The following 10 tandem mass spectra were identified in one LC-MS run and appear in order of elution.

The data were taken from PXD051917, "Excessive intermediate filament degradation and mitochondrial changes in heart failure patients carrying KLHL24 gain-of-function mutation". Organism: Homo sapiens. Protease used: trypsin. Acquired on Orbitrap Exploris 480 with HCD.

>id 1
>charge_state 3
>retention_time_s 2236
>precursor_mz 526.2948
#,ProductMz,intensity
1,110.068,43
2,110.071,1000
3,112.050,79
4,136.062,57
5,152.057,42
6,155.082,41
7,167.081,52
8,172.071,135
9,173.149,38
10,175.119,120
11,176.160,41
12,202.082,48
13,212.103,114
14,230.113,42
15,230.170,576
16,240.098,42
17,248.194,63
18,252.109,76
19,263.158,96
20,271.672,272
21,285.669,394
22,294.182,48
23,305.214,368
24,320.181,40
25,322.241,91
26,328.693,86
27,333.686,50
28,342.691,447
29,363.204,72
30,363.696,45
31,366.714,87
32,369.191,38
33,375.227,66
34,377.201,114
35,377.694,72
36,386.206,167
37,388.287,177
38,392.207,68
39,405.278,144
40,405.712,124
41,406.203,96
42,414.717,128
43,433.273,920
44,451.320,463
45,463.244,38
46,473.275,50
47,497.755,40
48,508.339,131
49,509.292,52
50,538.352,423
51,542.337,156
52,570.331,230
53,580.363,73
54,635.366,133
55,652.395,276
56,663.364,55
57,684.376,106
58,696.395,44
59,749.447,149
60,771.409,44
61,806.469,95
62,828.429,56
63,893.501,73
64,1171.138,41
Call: (+304.21)-QHNSGPNSK(+304.21), probability 0.99
Molecular formula: C54[13C]14H111N17[15N]4O21; Mass error: +0.7 ppm; Matched intensity: 70%; Bonds covered: 8 of 8; Protein match: Succinate--CoA ligase [ADP/GDP-forming] subunit alpha, mitochondrial (SUCLG1, P53597); Precursor neutral mass: 1575.863 Da
What each peak is: y1 (451.320) | y2 (538.352) | y3 (652.395) | y4 (749.447) | y4++ (375.227) | y5 (806.469) | y6 (893.501) | b1 (433.273) | b2 (570.331) | b2++ (285.669) | b3 (684.376) | b3++ (342.691) | b4 (771.409) | b4++ (386.206) | b5 (828.429) | b5++ (414.717) | b6++ (463.244) | y3-NH3 (635.366) | y4-NH3++ (366.714) | b3-H2O++ (333.686) | b4-H2O++ (377.201) | b4-NH3++ (377.694) | b5-H2O++ (405.712) | b5-NH3++ (406.203) | a1 (405.278) | a2 (542.337) | internal GP (155.082) | internal NS (202.082) | internal PN (212.103) | internal HN (252.109) | immonium H (110.071) | cleaved tag (305.214)

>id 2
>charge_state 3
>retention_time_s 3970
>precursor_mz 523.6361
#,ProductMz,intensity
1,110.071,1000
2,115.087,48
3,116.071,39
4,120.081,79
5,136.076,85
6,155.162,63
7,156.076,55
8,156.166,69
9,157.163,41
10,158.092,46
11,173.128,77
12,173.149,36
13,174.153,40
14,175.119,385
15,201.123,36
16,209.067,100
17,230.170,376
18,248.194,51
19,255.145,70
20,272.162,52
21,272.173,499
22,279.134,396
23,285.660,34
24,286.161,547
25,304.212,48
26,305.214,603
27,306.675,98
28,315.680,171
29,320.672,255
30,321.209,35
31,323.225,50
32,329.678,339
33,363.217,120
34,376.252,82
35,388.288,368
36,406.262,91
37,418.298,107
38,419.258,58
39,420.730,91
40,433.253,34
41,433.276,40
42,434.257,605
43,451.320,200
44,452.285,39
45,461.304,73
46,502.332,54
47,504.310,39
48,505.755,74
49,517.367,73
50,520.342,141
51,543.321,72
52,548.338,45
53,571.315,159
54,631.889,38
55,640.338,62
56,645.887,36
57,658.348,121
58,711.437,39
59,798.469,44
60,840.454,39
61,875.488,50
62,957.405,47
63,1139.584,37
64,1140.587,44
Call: (+304.21)-EHSLSK(+304.21)PY, probability 0.99
Molecular formula: C59[13C]14H115N13[15N]4O20; Mass error: +0.6 ppm; Matched intensity: 55%; Bonds covered: 6 of 7; Protein match: VIP36-like protein (LMAN2L, Q9H0V9); Precursor neutral mass: 1567.886 Da
What each peak is: y2 (279.134) | y3 (711.437) | y4 (798.469) | b1 (434.257) | b2 (571.315) | b2++ (286.161) | b3 (658.348) | b3++ (329.678) | b6++ (645.887) | b3-H2O (640.338) | b3-H2O++ (320.672) | b5-H2O (840.454) | b5-H2O++ (420.730) | a1 (406.262) | a2 (543.321) | internal SL-CO (173.128) | internal SL (201.123) | internal SK(+304.21)-H2O (502.332) | internal SK(+304.21) (520.342) | immonium H (110.071) | immonium Y (136.076) | cleaved tag (305.214)

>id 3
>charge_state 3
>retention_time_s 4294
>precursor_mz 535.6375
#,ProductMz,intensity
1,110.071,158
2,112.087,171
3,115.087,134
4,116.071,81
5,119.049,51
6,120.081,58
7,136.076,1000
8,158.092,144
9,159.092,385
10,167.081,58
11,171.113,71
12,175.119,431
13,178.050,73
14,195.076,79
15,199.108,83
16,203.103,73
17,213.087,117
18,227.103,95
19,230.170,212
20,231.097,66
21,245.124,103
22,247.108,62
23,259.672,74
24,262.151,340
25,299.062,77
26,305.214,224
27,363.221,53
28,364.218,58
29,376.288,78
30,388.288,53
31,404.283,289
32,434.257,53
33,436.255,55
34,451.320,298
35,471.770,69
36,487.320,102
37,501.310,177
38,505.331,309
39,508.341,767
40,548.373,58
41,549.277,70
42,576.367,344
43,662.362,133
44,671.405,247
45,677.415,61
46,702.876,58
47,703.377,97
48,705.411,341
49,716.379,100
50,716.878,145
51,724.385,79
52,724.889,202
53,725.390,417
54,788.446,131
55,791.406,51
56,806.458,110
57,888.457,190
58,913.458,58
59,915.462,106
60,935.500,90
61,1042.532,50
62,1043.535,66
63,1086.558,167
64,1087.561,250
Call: (+304.21)-GRPTPEITWSR selected as M+1, probability 0.99
Molecular formula: C65[13C]7H115N19[15N]2O20; Matched intensity: 29%; Bonds covered: 7 of 10; Protein match: Titin (TTN, Q8WZ42); Precursor neutral mass: 1603.891 Da (M+1 peak)
What each peak is: y1 (175.119) | y2 (262.151) | y4 (549.277) | y5 (662.362) | y6 (791.406) | y7 (888.457) | y9 (1086.558) | b2++ (259.672) | b6++ (471.770) | y1-NH3 (158.092) | y2-NH3 (245.124) | b2-NH3 (501.310) | immonium R-NH3 (112.087) | immonium W (159.092) | cleaved tag (305.214) | y9 isotope (1087.561)

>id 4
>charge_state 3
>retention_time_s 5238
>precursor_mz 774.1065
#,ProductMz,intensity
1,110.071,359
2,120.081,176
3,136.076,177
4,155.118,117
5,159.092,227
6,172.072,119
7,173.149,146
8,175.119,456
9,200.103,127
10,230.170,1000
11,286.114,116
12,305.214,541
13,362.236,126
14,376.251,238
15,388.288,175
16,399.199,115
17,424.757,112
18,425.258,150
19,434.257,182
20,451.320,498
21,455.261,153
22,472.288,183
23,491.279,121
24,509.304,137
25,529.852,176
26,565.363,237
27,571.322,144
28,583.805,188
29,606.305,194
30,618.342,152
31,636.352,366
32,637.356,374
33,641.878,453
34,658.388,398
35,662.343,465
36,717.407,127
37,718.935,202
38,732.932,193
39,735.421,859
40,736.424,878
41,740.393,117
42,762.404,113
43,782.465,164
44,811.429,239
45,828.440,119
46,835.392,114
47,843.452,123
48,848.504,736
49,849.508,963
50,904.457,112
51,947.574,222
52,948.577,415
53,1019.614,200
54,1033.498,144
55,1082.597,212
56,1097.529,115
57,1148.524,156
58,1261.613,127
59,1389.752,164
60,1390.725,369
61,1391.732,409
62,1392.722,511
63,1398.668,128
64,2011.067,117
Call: (+304.21)-AK(+304.21)LHIDEMDSVPTVR selected as M+1, probability 0.99
Molecular formula: C89[13C]14H173N23[15N]4O30S; Matched intensity: 18%; Bonds covered: 9 of 14; Protein match: Vascular cell adhesion protein 1 (VCAM1, P19320); Precursor neutral mass: 2319.298 Da (M+1 peak)
What each peak is: y1 (175.119) | y4 (472.288) | y6 (658.388) | y8 (904.457) | y9 (1033.498) | y10 (1148.524) | y11 (1261.613) | y12 (1398.668) | b1 (376.251) | b4++ (529.852) | y4-NH3 (455.261) | immonium H (110.071) | cleaved tag (305.214)

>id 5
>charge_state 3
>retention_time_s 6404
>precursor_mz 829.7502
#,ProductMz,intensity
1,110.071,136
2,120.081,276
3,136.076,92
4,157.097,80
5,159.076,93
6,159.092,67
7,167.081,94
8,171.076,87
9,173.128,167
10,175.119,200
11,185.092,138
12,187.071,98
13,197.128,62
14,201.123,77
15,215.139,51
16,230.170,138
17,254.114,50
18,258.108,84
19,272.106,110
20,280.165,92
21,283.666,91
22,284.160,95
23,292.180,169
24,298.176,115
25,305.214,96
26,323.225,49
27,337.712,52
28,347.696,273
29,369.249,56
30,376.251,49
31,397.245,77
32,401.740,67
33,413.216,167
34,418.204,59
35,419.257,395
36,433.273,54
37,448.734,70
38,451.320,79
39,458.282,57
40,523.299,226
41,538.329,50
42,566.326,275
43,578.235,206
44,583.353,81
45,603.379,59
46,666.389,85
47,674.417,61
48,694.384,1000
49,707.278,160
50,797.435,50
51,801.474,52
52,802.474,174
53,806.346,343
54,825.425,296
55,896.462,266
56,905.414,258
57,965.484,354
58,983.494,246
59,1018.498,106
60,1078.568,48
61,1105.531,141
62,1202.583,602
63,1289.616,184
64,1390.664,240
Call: (+304.21)-NFQMASITSPSLVVEC(+57.02)GGER selected as M+1, probability 0.99
Molecular formula: C99[13C]7H173N27[15N]2O35S2; Matched intensity: 72%; Bonds covered: 17 of 19; Protein match: Myoferlin (MYOF, Q9NZM1); Precursor neutral mass: 2486.229 Da (M+1 peak)
What each peak is: y1 (175.119) | y4 (418.204) | y5 (578.235) | y6 (707.278) | y7 (806.346) | y8 (905.414) | y9 (1018.498) | y10 (1105.531) | y11 (1202.583) | y12 (1289.616) | y13 (1390.664) | b1 (419.257) | b2 (566.326) | b3 (694.384) | b4 (825.425) | b5 (896.462) | b6 (983.494) | b6-H2O (965.484) | b7-H2O (1078.568) | a2 (538.329) | a3 (666.389) | a4 (797.435) | internal SP-CO (157.097) | internal AS (159.076) | internal SP-H2O (167.081) | internal SI-CO (173.128) | internal SP (185.092) | internal GE (187.071) | internal IT-H2O (197.128) | internal SI (201.123) | internal IT (215.139) | internal PSL-H2O (280.165) | internal PSL (298.176) | internal PSLV (397.245) | immonium F (120.081) | cleaved tag (305.214)

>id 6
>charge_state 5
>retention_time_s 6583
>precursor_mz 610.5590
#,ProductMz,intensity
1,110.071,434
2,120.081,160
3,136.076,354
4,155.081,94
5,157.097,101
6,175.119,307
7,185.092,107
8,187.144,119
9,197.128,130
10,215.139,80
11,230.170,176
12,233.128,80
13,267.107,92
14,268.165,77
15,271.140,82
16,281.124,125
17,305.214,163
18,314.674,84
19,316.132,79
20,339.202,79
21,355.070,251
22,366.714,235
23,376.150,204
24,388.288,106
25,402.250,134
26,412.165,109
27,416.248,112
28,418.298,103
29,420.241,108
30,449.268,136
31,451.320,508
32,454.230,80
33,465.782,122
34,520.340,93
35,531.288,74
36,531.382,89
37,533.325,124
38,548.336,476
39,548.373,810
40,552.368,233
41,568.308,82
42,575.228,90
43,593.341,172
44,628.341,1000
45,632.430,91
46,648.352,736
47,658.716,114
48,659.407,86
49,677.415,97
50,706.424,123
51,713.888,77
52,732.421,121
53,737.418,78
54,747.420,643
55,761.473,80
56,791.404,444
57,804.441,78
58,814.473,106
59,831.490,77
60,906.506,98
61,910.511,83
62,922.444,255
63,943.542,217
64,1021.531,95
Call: (+304.21)-DLDVITIPSK(+304.21)DVVMVHEPK(+304.21) selected as M+1, probability 0.99
Molecular formula: C119[13C]21H234N26[15N]6O39S; Matched intensity: 36%; Bonds covered: 9 of 18; Protein match: Kinesin-like protein KIF2A (KIF2A, O00139); Precursor neutral mass: 3047.759 Da (M+1 peak)
What each peak is: y1 (451.320) | y2 (548.373) | y3 (677.415) | y4 (814.473) | y12+++ (658.716) | b1 (420.241) | b2 (533.325) | b3 (648.352) | b4 (747.420) | y3-H2O (659.407) | b6-H2O (943.542) | internal PSK(+304.21)D (732.421) | internal PSK(+304.21)DV (831.490) | immonium H (110.071) | cleaved tag (305.214)

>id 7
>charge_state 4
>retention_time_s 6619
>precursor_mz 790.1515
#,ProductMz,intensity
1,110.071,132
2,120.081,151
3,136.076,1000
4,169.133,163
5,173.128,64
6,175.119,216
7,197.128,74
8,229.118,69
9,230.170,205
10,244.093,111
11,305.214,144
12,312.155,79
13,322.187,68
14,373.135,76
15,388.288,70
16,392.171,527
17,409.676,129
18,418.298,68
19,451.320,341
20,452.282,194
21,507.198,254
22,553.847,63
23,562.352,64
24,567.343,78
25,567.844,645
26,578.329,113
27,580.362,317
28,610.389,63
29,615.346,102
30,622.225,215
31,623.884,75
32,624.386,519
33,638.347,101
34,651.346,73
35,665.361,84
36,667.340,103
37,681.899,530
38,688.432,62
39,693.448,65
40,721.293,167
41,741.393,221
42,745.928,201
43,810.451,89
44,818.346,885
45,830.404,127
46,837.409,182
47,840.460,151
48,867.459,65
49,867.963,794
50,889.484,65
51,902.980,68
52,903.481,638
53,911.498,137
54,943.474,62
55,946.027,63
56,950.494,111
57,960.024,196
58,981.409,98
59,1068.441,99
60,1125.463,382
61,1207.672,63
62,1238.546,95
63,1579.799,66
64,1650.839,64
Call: (+304.21)-FYSK(+304.21)LDQEDALLGSYPVDDGC(+57.02)R selected as M+1, probability 0.99
Molecular formula: C127[13C]14H216N30[15N]4O45S; Matched intensity: 71%; Bonds covered: 19 of 21; Protein match: Tubulin-folding cofactor B (TBCB, Q99426); Precursor neutral mass: 3156.577 Da (M+1 peak)
What each peak is: y1 (175.119) | y3 (392.171) | y4 (507.198) | y5 (622.225) | y6 (721.293) | y7 (818.346) | y7++ (409.676) | y8 (981.409) | y9 (1068.441) | y10 (1125.463) | y11 (1238.546) | b1 (452.282) | b2 (615.346) | b4++ (567.844) | b5++ (624.386) | b6++ (681.899) | b7++ (745.928) | b8++ (810.451) | b9++ (867.963) | b10++ (903.481) | b11++ (960.024) | internal PV-CO (169.133) | internal PV (197.128) | internal LD (229.118) | internal DQ (244.093) | internal PVD (312.155) | internal DQE (373.135) | immonium F (120.081) | immonium Y (136.076) | cleaved tag (305.214)

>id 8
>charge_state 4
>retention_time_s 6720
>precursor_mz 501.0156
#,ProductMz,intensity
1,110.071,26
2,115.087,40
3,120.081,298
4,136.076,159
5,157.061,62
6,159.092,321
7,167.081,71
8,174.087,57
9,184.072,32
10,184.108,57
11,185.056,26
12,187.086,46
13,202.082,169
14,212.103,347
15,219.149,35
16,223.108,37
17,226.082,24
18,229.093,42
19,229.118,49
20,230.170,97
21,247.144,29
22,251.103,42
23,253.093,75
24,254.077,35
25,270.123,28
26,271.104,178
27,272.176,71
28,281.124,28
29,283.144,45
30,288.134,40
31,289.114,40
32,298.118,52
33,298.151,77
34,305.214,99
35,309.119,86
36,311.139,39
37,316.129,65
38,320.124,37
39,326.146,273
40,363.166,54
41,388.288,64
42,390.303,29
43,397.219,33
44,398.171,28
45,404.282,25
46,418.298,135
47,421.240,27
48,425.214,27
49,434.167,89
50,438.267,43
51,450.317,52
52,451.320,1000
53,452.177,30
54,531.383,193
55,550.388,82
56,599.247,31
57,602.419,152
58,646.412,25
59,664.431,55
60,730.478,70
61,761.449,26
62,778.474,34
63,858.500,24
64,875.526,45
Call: NSSYFVEWIPNNVK(+304.21), probability 0.99
Molecular formula: C87[13C]7H138N20[15N]2O26; Mass error: +0.2 ppm; Matched intensity: 71%; Bonds covered: 9 of 13; Precursor neutral mass: 2000.033 Da
What each peak is: y1 (451.320) | y2 (550.388) | y3 (664.431) | y4 (778.474) | y5 (875.526) | y5++ (438.267) | b2 (202.082) | b3 (289.114) | b4 (452.177) | b5 (599.247) | y4-NH3 (761.449) | y5-NH3 (858.500) | b2-H2O (184.072) | b2-NH3 (185.056) | b3-H2O (271.104) | b4-H2O (434.167) | a2 (174.087) | internal PN-CO (184.108) | internal PN (212.103) | internal FV-CO (219.149) | internal SY-CO (223.108) | internal NN (229.093) | internal VE (229.118) | internal FV (247.144) | internal SY (251.103) | internal YF-CO (283.144) | internal EW-CO (288.134) | internal EW-H2O (298.118) | internal YF (311.139) | internal EW (316.129) | internal PNN (326.146) | internal SYF (398.171) | internal PNNV (425.214) | immonium F (120.081) | immonium Y (136.076) | immonium W (159.092) | cleaved tag (305.214)

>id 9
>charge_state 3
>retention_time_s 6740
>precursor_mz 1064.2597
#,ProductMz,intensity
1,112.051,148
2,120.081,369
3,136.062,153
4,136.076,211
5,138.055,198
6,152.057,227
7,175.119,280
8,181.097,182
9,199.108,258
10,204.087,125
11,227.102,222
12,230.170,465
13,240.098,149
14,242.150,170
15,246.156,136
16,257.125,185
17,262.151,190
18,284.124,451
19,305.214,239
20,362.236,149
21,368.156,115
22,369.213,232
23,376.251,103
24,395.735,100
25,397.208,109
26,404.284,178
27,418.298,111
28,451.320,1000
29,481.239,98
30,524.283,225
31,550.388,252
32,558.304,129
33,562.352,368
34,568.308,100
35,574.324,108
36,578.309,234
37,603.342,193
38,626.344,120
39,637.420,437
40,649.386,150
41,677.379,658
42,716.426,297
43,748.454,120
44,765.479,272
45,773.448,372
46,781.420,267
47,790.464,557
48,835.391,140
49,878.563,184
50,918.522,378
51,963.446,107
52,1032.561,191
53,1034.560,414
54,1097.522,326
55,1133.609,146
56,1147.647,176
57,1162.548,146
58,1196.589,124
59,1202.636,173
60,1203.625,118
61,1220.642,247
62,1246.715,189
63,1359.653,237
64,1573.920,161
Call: (+304.21)-GESVLQNTSPEGIPTIQQQLQSVK(+304.21) selected as M+1, probability 0.99
Molecular formula: C126[13C]14H235N33[15N]4O46; Matched intensity: 44%; Bonds covered: 14 of 23; Protein match: Nesprin-1 (SYNE1, Q8NF91); Precursor neutral mass: 3189.757 Da (M+1 peak)
What each peak is: y1 (451.320) | y2 (550.388) | y3 (637.420) | y4 (765.479) | y5 (878.563) | y11 (1573.920) | b1 (362.236) | b3 (578.309) | b4 (677.379) | b5 (790.464) | b6 (918.522) | b7 (1032.561) | b8 (1133.609) | b9 (1220.642) | y4-NH3 (748.454) | b9-H2O (1202.636) | b9-NH3 (1203.625) | a4 (649.386) | internal PEG (284.124) | internal GIPT (369.213) | internal PEGI (397.208) | internal PTIQQ (568.308) | cleaved tag (305.214)

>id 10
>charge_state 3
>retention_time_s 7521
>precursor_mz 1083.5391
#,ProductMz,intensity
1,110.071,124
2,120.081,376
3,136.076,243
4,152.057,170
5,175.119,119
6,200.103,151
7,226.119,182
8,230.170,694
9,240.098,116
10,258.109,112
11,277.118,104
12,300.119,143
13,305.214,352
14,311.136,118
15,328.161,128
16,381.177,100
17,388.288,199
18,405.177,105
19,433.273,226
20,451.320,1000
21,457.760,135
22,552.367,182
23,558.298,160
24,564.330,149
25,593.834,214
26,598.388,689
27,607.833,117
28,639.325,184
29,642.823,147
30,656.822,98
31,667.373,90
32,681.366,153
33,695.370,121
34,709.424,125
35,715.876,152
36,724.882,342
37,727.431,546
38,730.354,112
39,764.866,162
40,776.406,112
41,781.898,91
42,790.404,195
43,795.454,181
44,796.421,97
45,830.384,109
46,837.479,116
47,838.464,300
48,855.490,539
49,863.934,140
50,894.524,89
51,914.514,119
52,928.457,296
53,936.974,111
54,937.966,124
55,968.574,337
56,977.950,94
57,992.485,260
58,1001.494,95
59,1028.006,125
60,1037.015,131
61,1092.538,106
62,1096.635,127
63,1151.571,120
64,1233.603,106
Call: (+304.21)-QAQRGS(+79.97)SNVFSMFEQAQIQEFK(+304.21), probability 0.90
Molecular formula: C127[13C]14H221N34[15N]4O45PS; Mass error: -0.9 ppm; Matched intensity: 62%; Bonds covered: 9 of 21; Protein match: Myosin regulatory light chain 2, atrial isoform (MYL7, Q01449); Precursor neutral mass: 3247.595 Da
What each peak is: y1 (451.320) | y2 (598.388) | y3 (727.431) | y4 (855.490) | y5 (968.574) | y6 (1096.635) | b1 (433.273) | b9++ (656.822) | b10++ (730.354) | y3-H2O (709.424) | y4-H2O (837.479) | y4-NH3 (838.464) | b6-H3PO4 (914.514) | b6-H3PO4++ (457.760) | b8-H3PO4++ (558.298) | b9-H3PO4++ (607.833) | b10-H3PO4++ (681.366) | b11-H3PO4++ (724.882) | b11-H2O++ (764.866) | b12-H3PO4++ (790.404) | b12-H2O++ (830.384) | b13-H3PO4++ (863.934) | b14-H3PO4++ (928.457) | b15-H3PO4++ (992.485) | b16-H3PO4++ (1028.006) | internal AQ (200.103) | internal EQ-H2O (240.098) | internal EQ (258.109) | internal FE (277.118) | internal QAQ (328.161) | internal FEQ (405.177) | immonium F (120.081) | cleaved tag (305.214)